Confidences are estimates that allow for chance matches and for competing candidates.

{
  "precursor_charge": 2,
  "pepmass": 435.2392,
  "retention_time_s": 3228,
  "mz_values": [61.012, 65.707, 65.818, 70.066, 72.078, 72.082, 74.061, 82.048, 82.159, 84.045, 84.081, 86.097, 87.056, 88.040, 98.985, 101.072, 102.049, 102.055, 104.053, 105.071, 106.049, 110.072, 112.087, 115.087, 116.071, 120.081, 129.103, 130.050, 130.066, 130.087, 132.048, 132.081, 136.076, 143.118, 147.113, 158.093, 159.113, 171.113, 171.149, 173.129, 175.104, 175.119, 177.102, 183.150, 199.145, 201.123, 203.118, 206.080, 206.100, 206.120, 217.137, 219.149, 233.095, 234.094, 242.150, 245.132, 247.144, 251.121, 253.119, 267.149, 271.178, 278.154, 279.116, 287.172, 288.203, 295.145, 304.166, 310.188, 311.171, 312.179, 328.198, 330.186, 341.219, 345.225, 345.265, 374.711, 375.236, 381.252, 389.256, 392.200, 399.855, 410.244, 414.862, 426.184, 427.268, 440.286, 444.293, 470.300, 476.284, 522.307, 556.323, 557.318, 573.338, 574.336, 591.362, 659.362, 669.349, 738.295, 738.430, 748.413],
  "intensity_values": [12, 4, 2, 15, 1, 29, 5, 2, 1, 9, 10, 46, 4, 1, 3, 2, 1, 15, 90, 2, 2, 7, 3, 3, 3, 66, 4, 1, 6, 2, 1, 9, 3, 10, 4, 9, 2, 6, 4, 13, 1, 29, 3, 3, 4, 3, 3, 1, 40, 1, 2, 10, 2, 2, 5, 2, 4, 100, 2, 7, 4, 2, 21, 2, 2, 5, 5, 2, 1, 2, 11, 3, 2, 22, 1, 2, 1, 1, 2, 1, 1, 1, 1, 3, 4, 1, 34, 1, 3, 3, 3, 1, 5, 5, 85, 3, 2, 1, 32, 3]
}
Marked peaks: 72.082: immonium V; 86.097: immonium L/I; 104.053: immonium M; 112.087: immonium R-NH3; 120.081: immonium F; 143.118: int GL-CO; 158.093: y1-NH3; 171.113: int GL; 175.119: y1; 219.149: int FV-CO; 247.144: int FV; 251.121: a2; 267.149: int FF-CO; 271.178: y2-NH3; 279.116: b2; 288.203: y2; 295.145: int FF; 304.166: int FVG; 328.198: y3-NH3; 345.225: y3; 426.184: b3; 427.268: y4-NH3; 444.293: y4; 574.336: y5-NH3; 591.362: y5; 738.430: y6
Best candidate: MFFVGLR - 99%
Monoisotopic mass: 868.4629 Da
Error: +1.1 ppm
Explained intensity: 70%
Bonds covered: 6 of 6

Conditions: The digesting enzyme was trypsin. Ions fragmented via HCD.